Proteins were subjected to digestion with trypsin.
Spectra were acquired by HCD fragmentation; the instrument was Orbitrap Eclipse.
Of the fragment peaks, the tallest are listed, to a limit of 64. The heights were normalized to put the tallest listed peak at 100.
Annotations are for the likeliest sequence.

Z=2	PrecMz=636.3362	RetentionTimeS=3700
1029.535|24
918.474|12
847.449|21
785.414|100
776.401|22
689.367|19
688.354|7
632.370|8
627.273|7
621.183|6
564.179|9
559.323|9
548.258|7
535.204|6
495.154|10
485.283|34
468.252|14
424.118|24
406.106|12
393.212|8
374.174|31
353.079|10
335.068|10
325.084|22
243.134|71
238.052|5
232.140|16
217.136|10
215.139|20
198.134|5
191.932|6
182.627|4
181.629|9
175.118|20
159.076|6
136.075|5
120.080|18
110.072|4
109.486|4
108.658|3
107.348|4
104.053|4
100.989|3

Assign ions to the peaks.
y1 +R = 175.118, y2 +G = 232.140, y5 +VLD = 559.323, y6 +E = 688.354, y7 +P = 785.414, y7++ = 393.212, y9 +ML = 1029.535, b2 +IE = 243.134, b3 +M = 374.174, a2 = 215.139, immonium M = 104.053

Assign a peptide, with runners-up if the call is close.
IEMLPEVLDGR
Probability: 99%